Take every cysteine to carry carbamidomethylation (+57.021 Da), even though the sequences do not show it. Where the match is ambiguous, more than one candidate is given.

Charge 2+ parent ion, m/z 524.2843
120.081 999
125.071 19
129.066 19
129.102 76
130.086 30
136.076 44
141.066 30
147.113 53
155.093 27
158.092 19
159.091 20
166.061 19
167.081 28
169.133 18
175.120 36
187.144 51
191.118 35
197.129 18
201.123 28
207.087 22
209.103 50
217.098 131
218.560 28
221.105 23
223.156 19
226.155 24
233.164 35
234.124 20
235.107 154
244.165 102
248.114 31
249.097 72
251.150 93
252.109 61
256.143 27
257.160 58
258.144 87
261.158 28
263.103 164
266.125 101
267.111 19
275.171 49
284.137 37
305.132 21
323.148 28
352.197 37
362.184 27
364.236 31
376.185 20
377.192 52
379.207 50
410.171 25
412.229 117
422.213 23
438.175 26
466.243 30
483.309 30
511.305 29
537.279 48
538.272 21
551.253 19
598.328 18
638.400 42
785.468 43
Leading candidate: FDFLLHQK
Match probability: 99%
Modified residues: none | Formula: C51H74N12O12 | Explained intensity: 62% | Bond coverage: 5 of 7 | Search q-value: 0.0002 | Protein match: High frequency lysogenization protein HflD homolog (hflD, B4EVG1) | Taxon: Proteus mirabilis | Order not fixed by the main ion series: F1-D2
Peak labels:
F immonium: 120.081
y1-H2O: 129.102
y1-NH3: 130.086
y1: 147.113
internal LH-CO: 223.156
internal FL-CO: 233.164
a2: 235.107
internal LH: 251.150
y2-H2O: 257.160
y2-NH3: 258.144
internal FL: 261.158
b2: 263.103
internal HQ: 266.125
y2: 275.171
internal LLH: 364.236
internal DFL: 376.185
internal LHQ: 379.207
b3: 410.171
y3: 412.229
internal FLLH: 511.305
y5: 638.400
y6: 785.468

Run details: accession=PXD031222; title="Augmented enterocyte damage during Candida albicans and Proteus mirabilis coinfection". Species in the dataset: Candida albicans and Proteus mirabilis HI4320. The sample: strain: HI4320; medium: KBM cell culture medium; treatment: none (unconditioned medium); time: 5 h. The protein sample was treated with trypsin for digestion. The measurements were made on Q Exactive HF.